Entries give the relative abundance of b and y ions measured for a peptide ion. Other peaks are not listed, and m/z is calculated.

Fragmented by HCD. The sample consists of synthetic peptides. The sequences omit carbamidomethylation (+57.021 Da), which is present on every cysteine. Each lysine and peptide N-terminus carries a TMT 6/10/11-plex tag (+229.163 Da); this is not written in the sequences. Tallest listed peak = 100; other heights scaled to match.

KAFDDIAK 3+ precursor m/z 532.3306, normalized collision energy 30
picco 518.297 int. 100 [b5++]
picco 460.784 int. 68 [b4++]
picco 560.397 int. 35 [y3]
picco 675.424 int. 29 [y4]
picco 447.313 int. 20 [y2]
picco 574.839 int. 15 [b6++]
picco 403.270 int. 13 [b3++]
picco 376.276 int. 9 [y1]
picco 329.736 int. 8 [b2++]
picco 610.358 int. 8 [b7++]
picco 294.218 int. 7 [b1++]
picco 790.451 int. 7 [y5]
picco 937.519 int. 3 [y6]
picco 1008.556 int. 3 [y7]
picco 1035.588 int. 3 [b5]
picco 920.561 int. 2 [b4]
picco 587.428 int. 1 [b1]
picco 1148.672 int. 1 [b6]
picco 1219.709 int. 1 [b7]

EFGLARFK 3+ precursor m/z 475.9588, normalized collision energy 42
picco 563.303 int. 100 [b3]
picco 376.276 int. 67 [y1]
picco 523.344 int. 66 [y2]
picco 676.387 int. 45 [b4]
picco 359.213 int. 43 [b1]
picco 506.281 int. 32 [b2]
picco 534.332 int. 22 [y7++]
picco 747.424 int. 16 [b5]
picco 452.266 int. 11 [b6++]
picco 340.226 int. 8 [y3++]
picco 460.798 int. 7 [y6++]
picco 375.745 int. 3 [y4++]
picco 679.445 int. 2 [y3]
picco 750.482 int. 2 [y4]
picco 1050.593 int. 2 [b7]
picco 1067.656 int. 2 [y7]

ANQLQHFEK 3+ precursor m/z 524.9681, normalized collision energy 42
picco 543.309 int. 100 [b3]
picco 376.276 int. 78 [y1]
picco 505.318 int. 65 [y2]
picco 652.387 int. 61 [y3]
picco 656.393 int. 38 [b4]
picco 415.250 int. 35 [b2]
picco 784.451 int. 32 [b5]
picco 789.446 int. 14 [y4]
picco 301.207 int. 13 [b1]
picco 395.226 int. 9 [y4++]
picco 461.259 int. 4 [b6++]
picco 921.510 int. 4 [b6]
picco 253.163 int. 3 [y2++]
picco 917.504 int. 3 [y5]

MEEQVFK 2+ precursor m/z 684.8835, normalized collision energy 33
picco 376.276 int. 100 [y1]
picco 523.344 int. 95 [y2]
picco 361.211 int. 75 [b1]
picco 490.253 int. 69 [b2]
picco 747.354 int. 59 [b4]
picco 619.296 int. 58 [b3]
picco 846.423 int. 43 [b5]
picco 622.413 int. 41 [y3]
picco 750.471 int. 34 [y4]
picco 1008.556 int. 27 [y6]
picco 879.514 int. 24 [y5]
picco 993.491 int. 20 [b6]

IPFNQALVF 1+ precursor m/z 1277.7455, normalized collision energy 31
picco 343.254 int. 100 [b1]
picco 1013.598 int. 72 [b7]
picco 900.514 int. 69 [b6]
picco 829.477 int. 47 [b5]
picco 1112.667 int. 40 [b8]
picco 701.418 int. 29 [b4]
picco 587.375 int. 17 [b3]
picco 935.499 int. 15 [y8]
picco 440.307 int. 6 [b2]

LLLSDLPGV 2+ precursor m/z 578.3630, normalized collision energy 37
picco 771.481 int. 100 [b5]
picco 272.160 int. 81 [y3]
picco 456.338 int. 18 [b2]
picco 884.565 int. 14 [b6]
picco 343.254 int. 13 [b1]
picco 569.422 int. 11 [b3]
picco 656.454 int. 4 [b4]
picco 175.108 int. 3 [y2]

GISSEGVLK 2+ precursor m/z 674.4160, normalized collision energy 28
picco 376.276 int. 100 [y1]
picco 400.276 int. 74 [b2]
picco 645.450 int. 58 [y4]
picco 703.382 int. 49 [b5]
picco 489.360 int. 42 [y2]
picco 287.192 int. 39 [b1]
picco 948.556 int. 30 [y7]
picco 859.472 int. 26 [b7]
picco 487.308 int. 25 [b3]
picco 972.556 int. 24 [b8]
picco 574.340 int. 15 [b4]
picco 861.524 int. 13 [y6]
picco 760.404 int. 12 [b6]
picco 774.492 int. 10 [y5]
picco 588.428 int. 9 [y3]
picco 1061.640 int. 6 [y8]

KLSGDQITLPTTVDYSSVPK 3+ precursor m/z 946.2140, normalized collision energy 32
picco 473.328 int. 100 [y2]
picco 651.395 int. 77 [b8++]
picco 707.937 int. 52 [b9++]
picco 600.871 int. 32 [b7++]
picco 480.300 int. 28 [b5++]
picco 544.329 int. 27 [b6++]
picco 1422.768 int. 19 [y11]
picco 746.461 int. 18 [y5]
picco 1024.551 int. 17 [y7]
picco 1414.867 int. 15 [b9]
picco 659.429 int. 14 [y4]
picco 909.524 int. 13 [y6]
picco 964.559 int. 9 [b14++]
picco 1301.783 int. 9 [b8]
picco 376.276 int. 8 [y1]
picco 572.397 int. 8 [y3]
picco 959.593 int. 7 [b5]
picco 711.888 int. 6 [y11++]
picco 1123.620 int. 6 [y8]
picco 1200.735 int. 6 [b7]
picco 806.987 int. 5 [b11++]
picco 1025.549 int. 4 [y17++]
picco 1087.651 int. 4 [b6]
picco 756.464 int. 3 [b10++]
picco 857.511 int. 3 [b12++]
picco 1224.667 int. 3 [y9]
picco 587.428 int. 2 [b1]
picco 1046.091 int. 2 [b15++]
picco 1089.607 int. 2 [b16++]
picco 1325.715 int. 2 [y10]
picco 700.512 int. 1 [b2]
picco 768.430 int. 1 [y12++]
picco 907.045 int. 1 [b13++]
picco 1535.852 int. 1 [y12]
picco 1636.900 int. 1 [y13]

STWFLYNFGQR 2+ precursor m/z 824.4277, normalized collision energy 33
picco 175.119 int. 100 [y1]
picco 317.202 int. 94 [b1]
picco 418.250 int. 80 [b2]
picco 751.398 int. 79 [b4]
picco 864.482 int. 74 [b5]
picco 604.329 int. 55 [b3]
picco 1044.526 int. 41 [y8]
picco 784.374 int. 38 [y6]
picco 897.458 int. 34 [y7]
picco 1027.545 int. 29 [b6]
picco 1141.588 int. 27 [b7]
picco 1230.605 int. 26 [y9]
picco 621.310 int. 25 [y5]
picco 1331.653 int. 24 [y10]
picco 360.199 int. 21 [y3]
picco 507.267 int. 19 [y4]
picco 1288.656 int. 9 [b8]
picco 303.178 int. 8 [y2]
picco 1473.736 int. 8 [b10]
picco 1345.678 int. 6 [b9]

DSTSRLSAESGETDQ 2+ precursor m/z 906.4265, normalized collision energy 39
picco 147.076 int. 100 [y1]
picco 345.197 int. 98 [b1]
picco 833.392 int. 73 [b14++]
picco 262.103 int. 59 [y2]
picco 725.355 int. 37 [b12++]
picco 588.807 int. 35 [b9++]
picco 432.229 int. 26 [b2]
picco 533.277 int. 24 [b3]
picco 620.309 int. 15 [b4]
picco 363.151 int. 14 [y3]
picco 488.767 int. 14 [b7++]
picco 660.833 int. 14 [b11++]
picco 1467.656 int. 11 [y14]
picco 632.323 int. 10 [b10++]
picco 776.410 int. 10 [b5]
picco 524.285 int. 9 [b8++]
picco 775.878 int. 9 [b13++]
picco 1449.702 int. 6 [b12]
picco 1176.606 int. 5 [b9]
picco 976.526 int. 3 [b7]
picco 1320.659 int. 3 [b11]
picco 549.215 int. 2 [y5]
picco 636.247 int. 2 [y6]
picco 1047.563 int. 2 [b8]
picco 1192.544 int. 2 [y11]
picco 1263.638 int. 2 [b10]
picco 1279.576 int. 2 [y12]
picco 1380.624 int. 1 [y13]
picco 1665.776 int. 1 [b14]

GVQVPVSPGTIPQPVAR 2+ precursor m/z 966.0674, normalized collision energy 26
picco 613.387 int. 100 [b4]
picco 1318.748 int. 55 [y13]
picco 514.319 int. 37 [b3]
picco 386.260 int. 17 [b2]
picco 667.389 int. 17 [y6]
picco 896.540 int. 15 [b7]
picco 1035.595 int. 14 [y10]
picco 809.508 int. 10 [b6]
picco 1264.746 int. 9 [b11]
picco 175.119 int. 7 [y1]
picco 1122.627 int. 7 [y11]
picco 442.277 int. 6 [y4]
picco 1417.816 int. 6 [y14]
picco 287.192 int. 5 [b1]
picco 1545.875 int. 4 [y15]
picco 246.156 int. 2 [y2]
picco 659.878 int. 2 [y13++]
picco 710.440 int. 2 [b5]
picco 780.473 int. 2 [y7]
picco 1151.662 int. 2 [b10]
picco 1489.858 int. 2 [b13]
picco 709.412 int. 1 [y14++]
picco 938.542 int. 1 [y9]